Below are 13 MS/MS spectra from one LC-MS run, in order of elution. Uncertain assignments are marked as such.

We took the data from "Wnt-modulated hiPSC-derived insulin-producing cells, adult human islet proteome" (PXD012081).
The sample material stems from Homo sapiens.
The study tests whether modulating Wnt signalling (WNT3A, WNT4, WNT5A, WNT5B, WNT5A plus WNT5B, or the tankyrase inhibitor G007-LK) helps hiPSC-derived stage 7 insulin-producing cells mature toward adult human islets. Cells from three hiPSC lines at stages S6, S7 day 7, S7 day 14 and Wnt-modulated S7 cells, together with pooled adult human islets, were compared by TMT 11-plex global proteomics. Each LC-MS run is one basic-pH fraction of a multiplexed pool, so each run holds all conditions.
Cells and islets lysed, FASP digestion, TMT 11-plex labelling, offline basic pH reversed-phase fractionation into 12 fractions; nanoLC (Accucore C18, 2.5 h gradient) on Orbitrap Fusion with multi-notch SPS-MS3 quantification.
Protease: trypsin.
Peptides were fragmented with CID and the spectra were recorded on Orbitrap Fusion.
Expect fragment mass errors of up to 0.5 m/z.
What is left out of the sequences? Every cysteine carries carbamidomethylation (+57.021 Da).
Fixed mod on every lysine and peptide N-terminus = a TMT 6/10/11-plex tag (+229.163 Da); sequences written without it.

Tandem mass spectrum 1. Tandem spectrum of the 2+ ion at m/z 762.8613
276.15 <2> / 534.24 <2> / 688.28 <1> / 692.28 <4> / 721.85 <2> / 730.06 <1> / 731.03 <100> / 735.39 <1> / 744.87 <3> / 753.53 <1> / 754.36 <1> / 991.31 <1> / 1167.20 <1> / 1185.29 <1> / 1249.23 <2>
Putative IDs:
  QSM(ox)AQAEEETR - fairly confident, 90%
Protein match: RNA polymerase II elongation factor ELL (ELL, P55199)
Protein's organism: Homo sapiens
Fragment assignments: b7 991.31

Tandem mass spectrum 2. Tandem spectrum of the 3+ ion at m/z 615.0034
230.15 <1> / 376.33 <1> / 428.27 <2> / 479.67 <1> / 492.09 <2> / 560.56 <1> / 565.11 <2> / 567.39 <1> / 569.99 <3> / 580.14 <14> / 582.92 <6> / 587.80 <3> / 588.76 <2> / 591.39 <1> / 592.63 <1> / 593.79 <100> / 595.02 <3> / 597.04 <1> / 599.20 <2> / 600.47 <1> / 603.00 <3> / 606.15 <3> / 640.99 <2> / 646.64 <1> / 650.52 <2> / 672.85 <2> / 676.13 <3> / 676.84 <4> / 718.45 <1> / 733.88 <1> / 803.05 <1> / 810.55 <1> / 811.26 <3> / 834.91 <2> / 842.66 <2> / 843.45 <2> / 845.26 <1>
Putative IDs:
  M(ox)DNAYKFPNLR - fairly confident, 90%
Protein match: Aldehyde oxidase (AOX1, Q06278)
Protein's organism: Homo sapiens
Fragment assignments: b3 606.15, y9 2+ 676.13

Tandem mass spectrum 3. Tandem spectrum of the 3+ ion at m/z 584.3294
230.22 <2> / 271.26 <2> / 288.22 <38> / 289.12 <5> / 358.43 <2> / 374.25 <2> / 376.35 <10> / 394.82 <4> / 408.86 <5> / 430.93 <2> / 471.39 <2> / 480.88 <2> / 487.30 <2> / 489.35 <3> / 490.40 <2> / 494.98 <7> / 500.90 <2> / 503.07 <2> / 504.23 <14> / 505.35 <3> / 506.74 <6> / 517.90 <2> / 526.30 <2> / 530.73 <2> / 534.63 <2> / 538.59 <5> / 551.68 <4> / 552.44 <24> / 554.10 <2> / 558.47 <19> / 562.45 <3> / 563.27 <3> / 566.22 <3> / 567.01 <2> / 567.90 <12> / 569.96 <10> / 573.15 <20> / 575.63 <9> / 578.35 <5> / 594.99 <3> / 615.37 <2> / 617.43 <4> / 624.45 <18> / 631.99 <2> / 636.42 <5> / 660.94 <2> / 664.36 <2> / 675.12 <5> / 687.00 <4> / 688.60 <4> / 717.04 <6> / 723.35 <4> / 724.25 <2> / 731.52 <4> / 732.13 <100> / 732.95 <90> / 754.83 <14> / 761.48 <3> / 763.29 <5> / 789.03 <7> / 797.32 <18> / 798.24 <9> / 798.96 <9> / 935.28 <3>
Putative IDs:
  QEYLDQQLQK - fairly confident, 90%
Protein match: Kinesin-like protein KIF13B (KIF13B, Q9NQT8)
Protein's organism: Homo sapiens
Fragment assignments: y1 376.35, y2 504.23, y2 M+1 505.35, b7 2+ 567.90, y3 617.43, b8 2+ 624.45, b4 763.29

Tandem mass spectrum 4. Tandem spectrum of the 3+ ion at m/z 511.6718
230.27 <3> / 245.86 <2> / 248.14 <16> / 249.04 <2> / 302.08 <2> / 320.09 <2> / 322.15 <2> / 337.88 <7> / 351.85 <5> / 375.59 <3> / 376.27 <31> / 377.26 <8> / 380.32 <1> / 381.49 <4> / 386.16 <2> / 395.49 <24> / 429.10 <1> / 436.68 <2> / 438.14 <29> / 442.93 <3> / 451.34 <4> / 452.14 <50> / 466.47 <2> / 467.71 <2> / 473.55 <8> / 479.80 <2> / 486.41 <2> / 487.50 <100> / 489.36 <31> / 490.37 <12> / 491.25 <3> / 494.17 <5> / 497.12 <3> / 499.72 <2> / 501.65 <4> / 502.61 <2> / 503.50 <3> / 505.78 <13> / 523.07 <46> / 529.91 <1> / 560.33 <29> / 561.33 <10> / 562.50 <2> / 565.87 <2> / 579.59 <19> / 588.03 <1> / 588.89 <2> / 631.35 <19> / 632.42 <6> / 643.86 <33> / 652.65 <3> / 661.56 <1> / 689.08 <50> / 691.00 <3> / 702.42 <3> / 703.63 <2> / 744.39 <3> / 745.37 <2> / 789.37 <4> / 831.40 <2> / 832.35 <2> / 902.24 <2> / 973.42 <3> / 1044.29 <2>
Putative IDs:
  KALSDAIK - confident, 99%
Protein match: E3 ubiquitin-protein ligase RNF216 (RNF216, Q9NWF9)
Protein's organism: Homo sapiens
Fragment assignments: y1 376.27, y1 M+1 377.26, y6 2+ 438.14, y7 2+ 473.55, b5 2+ 487.50, y2 489.36, y2 M+1 490.37, precursor-H2O 3+ 505.78, b6 2+ 523.07, y3 560.33, y3 M+1 561.33, b7 2+ 579.59, b5 973.42

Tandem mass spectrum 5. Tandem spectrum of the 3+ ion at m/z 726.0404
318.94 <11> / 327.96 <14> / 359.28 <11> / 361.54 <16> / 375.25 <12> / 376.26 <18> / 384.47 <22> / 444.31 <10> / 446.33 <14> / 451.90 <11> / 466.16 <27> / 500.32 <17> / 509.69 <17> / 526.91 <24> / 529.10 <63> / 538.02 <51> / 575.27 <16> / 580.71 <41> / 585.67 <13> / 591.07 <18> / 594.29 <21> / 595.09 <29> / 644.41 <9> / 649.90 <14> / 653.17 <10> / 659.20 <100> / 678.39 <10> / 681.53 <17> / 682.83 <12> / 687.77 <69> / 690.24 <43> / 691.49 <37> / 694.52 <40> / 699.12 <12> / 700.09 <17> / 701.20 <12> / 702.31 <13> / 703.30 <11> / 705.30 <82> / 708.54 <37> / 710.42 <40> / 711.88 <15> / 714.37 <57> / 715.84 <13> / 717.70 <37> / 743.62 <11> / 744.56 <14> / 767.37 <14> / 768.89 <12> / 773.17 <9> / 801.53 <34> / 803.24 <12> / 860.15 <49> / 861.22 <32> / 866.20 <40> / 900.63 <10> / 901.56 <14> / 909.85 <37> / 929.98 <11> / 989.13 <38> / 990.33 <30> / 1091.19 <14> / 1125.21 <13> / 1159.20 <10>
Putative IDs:
  ISHSLYSGIEGLDESPSR - confident, 99%
Protein match: Partitioning defective 3 homolog (PARD3, Q8TEW0)
Protein's organism: Homo sapiens
Fragment assignments: b8 2+ 538.02, y5 575.27, y11 2+ 580.71, b9 2+ 594.29, b10-H2O 2+ 649.90, b10 2+ 659.20, b11-H2O 2+ 678.39, b11 2+ 687.77, y6 690.24, y13 2+ 705.30, b12 2+ 743.62, b5 767.37, b13 2+ 801.53, y7 803.24, y8 860.15, y8 M+1 861.22, b14 2+ 866.20, b15 2+ 909.85, y9 989.13, y11 1159.20

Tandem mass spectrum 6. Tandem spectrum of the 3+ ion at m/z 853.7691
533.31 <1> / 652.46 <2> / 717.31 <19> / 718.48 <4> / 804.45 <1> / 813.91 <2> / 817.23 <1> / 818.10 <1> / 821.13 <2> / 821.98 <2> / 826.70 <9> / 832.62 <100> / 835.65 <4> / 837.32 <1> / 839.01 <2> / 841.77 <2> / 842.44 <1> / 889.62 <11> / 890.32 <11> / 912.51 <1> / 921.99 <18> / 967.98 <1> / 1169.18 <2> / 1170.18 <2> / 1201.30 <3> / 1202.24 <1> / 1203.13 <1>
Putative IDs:
  SMIM(ox)FGSQENKDPLSASSR - doubtful, 30%
  SM(ox)IMFGSQENKDPLSASSR - doubtful, 25%
Fragment assignments (top candidate): y7 or y11 2+ 717.31, y8 832.62, b12 2+ 921.99

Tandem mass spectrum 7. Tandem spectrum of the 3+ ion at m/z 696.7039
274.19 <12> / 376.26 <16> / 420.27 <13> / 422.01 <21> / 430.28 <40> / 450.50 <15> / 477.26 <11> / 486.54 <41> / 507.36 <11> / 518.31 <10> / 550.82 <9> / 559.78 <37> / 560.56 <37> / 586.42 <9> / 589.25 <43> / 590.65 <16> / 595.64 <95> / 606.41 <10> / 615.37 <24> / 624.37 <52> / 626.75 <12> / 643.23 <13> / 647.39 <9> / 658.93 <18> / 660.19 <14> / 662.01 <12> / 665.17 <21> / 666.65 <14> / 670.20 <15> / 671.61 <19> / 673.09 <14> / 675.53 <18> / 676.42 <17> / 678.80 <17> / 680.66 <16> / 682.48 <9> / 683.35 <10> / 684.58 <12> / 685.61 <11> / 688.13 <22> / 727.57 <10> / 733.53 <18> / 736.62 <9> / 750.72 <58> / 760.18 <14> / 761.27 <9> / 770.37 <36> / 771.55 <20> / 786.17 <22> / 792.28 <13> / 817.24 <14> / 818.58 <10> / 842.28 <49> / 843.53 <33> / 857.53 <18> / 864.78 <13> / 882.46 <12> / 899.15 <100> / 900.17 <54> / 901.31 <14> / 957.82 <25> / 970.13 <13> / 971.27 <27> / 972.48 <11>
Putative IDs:
  SIPSGVSGGFAGPGVAEDVR - confident, 99%
Protein match: Microtubule cross-linking factor 1 (MTCL1, Q9Y4B5)
Protein's organism: Homo sapiens
Fragment assignments: y2 274.19, b2 430.28, y4 518.31, b10 2+ or y11 2+ 559.78, y5 589.25, b11 2+ 595.64, y6 688.13, b15 2+ 750.72, b6 770.37, b6 M+1 771.55, b16 2+ 786.17, y8 842.28, b7 857.53, y9 or b18-H2O 2+ 899.15

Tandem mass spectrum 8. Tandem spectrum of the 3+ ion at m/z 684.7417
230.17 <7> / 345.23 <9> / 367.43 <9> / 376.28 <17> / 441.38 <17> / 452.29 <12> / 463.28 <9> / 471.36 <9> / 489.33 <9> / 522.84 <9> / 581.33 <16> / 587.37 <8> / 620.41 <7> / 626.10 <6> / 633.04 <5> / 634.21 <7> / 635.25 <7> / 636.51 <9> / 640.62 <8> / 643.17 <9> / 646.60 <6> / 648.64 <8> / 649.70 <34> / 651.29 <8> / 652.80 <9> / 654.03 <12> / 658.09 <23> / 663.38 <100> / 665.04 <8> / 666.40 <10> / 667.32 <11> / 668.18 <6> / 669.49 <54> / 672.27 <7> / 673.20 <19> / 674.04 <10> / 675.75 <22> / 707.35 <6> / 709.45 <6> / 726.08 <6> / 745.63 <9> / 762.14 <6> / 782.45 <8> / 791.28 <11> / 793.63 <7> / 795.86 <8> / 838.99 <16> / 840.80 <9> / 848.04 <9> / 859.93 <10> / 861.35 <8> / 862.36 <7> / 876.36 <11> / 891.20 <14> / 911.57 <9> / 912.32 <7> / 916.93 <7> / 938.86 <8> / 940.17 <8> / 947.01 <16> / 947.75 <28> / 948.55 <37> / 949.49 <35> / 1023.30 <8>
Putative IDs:
  AAVYQEWLEKK - fairly confident, 90%
Protein match: Microtubule-associated protein 9 (MAP9, Q49MG5)
Protein's organism: Homo sapiens
Fragment assignments: y2 2+ 367.43, y1 376.28, b3 471.36, y5 2+ 581.33, b4 634.21, b9-H2O 2+ 651.29, y8-H2O 2+ 782.45, b10 2+ 838.99, y10 2+ 876.36

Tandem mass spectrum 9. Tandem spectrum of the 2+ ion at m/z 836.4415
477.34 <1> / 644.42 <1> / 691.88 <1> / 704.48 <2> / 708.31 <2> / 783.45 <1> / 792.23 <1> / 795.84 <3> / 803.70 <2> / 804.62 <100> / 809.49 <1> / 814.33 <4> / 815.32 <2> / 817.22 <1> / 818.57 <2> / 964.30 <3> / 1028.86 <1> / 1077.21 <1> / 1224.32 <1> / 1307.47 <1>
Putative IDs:
  AM(ox)FIFLSNAGAER - fairly confident, 90%
Protein match: Torsin-1A (TOR1A, O14656)
Protein's organism: Homo sapiens
Fragment assignments: y9 964.30

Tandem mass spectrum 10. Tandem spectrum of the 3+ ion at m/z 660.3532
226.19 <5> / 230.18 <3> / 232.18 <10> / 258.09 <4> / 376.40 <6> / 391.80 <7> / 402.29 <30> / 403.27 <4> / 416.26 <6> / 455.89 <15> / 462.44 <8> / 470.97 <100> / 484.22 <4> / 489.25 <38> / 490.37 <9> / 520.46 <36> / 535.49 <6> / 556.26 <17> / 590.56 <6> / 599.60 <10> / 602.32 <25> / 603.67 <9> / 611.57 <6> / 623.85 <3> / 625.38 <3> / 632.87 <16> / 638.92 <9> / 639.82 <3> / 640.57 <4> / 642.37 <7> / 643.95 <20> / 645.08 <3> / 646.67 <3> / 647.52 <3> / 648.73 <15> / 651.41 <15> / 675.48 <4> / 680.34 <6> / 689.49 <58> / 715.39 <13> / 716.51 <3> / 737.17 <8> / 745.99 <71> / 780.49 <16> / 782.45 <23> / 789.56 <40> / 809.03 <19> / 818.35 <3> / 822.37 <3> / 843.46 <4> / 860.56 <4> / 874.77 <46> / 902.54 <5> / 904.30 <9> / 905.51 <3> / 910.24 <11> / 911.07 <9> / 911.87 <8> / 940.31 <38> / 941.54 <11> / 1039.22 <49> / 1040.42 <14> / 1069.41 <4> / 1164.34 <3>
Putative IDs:
  YYPEQEPQLLSGIGR - confident, 99%
Protein match: Trafficking protein particle complex subunit 12 (TRAPPC12, Q8WVT3)
Protein's organism: Homo sapiens
Fragment assignments: y2 232.18, y4 402.29, y4 M+1 403.27, b5 2+ 455.89, y9 2+ 470.97, y5 489.25, y5 M+1 490.37, b6 2+ 520.46, y10 2+ 535.49, b2 556.26, y11 2+ 599.60, y6 602.32, b8-H2O 2+ 623.85, a3 625.38, b8 2+ 632.87, b9-H2O 2+ 680.34, b9 2+ 689.49, y7 715.39, y7 M+1 716.51, b10 2+ 745.99, b11-H2O 2+ 780.49, b4 782.45, b11 2+ 789.56, b12-H2O 2+ 809.03, y8 843.46, b13 2+ 874.77, b5 910.24, y9 940.31, b6 1039.22, b6 M+1 1040.42, y10 1069.41

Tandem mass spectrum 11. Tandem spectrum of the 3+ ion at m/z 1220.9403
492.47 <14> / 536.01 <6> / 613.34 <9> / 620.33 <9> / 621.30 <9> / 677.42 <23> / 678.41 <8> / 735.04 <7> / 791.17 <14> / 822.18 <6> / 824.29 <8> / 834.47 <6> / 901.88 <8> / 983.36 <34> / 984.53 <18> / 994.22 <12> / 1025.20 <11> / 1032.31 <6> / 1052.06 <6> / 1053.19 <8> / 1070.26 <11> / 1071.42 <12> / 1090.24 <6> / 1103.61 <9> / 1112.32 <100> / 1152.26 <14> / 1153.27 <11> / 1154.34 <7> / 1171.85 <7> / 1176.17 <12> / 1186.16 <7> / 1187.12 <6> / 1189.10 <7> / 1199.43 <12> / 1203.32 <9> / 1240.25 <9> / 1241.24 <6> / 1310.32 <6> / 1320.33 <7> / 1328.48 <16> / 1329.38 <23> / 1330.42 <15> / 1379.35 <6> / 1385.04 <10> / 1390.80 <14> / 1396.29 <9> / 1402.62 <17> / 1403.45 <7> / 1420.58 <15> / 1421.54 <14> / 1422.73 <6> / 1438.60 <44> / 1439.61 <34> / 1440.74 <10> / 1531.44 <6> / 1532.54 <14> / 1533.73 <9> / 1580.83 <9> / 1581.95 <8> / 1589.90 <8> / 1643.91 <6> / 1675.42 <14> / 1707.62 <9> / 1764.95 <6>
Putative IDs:
  VDSTEYEVASQPEVETSPLGDGASPGPEQVK - fairly confident, 90%
Protein match: Y+L amino acid transporter 1 (SLC7A7, Q9UM01)
Protein's organism: Homo sapiens
Fragment assignments: y15 2+ 834.47, y7 983.36, y7 M+1 984.53, a7 1025.20, b7 1053.19, y8 1070.26, y20 2+ 1112.32, b8 1152.26, b8 M+1 1153.27, y21 2+ 1176.17, b10 1310.32, b11-H2O 1420.58, b11-H2O M+1 1421.54, b11 1438.60, b11 M+1 1439.61, y14 1580.83, y14 M+1 1581.95

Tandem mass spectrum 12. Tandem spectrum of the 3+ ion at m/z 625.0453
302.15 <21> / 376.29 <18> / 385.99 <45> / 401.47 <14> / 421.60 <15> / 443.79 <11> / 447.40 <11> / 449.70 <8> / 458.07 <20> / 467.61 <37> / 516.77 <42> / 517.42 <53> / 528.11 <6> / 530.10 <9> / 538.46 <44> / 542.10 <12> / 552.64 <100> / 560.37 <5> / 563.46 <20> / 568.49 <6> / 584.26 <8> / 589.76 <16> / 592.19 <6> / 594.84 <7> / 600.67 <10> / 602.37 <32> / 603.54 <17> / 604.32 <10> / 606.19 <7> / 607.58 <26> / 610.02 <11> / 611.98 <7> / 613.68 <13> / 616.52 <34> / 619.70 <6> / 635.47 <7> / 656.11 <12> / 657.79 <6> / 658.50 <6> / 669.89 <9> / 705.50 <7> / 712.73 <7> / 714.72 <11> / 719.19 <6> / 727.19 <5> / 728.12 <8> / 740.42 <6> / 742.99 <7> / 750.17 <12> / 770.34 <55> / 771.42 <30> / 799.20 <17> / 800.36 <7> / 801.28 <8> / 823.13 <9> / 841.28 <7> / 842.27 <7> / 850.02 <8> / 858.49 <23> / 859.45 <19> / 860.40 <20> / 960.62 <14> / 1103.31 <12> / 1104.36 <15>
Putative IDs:
  SIVQLYVAPAPEK - fairly confident, 95%
Protein match: Proton-coupled folate transporter (SLC46A1, Q96NT5)
Protein's organism: Homo sapiens
Fragment assignments: y1 376.29, y5 2+ or b5 2+ 385.99, y6 2+ 421.60, b6 2+ 467.61, b7 2+ 516.77, b8 2+ or y8 2+ 552.64, y3-H2O 584.26, y3 602.37, y3 M+1 603.54, b12-H2O 2+ 740.42, y5 770.34, y5 M+1 771.42, y6 841.28

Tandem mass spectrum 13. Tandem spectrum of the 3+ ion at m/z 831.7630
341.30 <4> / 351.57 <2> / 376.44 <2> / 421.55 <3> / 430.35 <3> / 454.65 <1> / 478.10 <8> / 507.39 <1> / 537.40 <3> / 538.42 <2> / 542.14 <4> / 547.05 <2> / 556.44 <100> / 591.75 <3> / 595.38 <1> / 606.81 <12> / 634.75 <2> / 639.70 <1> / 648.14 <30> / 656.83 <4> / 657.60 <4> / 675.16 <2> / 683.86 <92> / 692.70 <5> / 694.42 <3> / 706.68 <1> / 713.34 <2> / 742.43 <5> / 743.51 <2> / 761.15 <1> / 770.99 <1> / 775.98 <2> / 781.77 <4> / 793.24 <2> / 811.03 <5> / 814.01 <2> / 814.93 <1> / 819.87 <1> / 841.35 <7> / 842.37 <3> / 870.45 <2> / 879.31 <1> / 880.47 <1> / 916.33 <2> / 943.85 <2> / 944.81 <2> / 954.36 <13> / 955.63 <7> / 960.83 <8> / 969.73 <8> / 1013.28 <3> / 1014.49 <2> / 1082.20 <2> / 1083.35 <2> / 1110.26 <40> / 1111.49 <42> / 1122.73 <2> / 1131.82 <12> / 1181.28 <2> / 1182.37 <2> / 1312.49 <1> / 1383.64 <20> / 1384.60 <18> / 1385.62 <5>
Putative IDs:
  EAPWQIQETAPPSSWPQVGR - confident, 99%
Protein match: Multidrug resistance-associated protein 1 (ABCC1, P33527)
Protein's organism: Homo sapiens
Fragment assignments: b2 430.35, y5 556.44, b8 2+ 606.81, y6 742.43, y6 M+1 743.51, b5 841.35, b5 M+1 842.37, b6 954.36, b15-H2O 2+ or b15-NH3 2+ 960.83, b15 2+ 969.73, y9 1013.28, y10 1110.26, b18 2+ 1131.82, b10 1383.64, b10 M+1 1384.60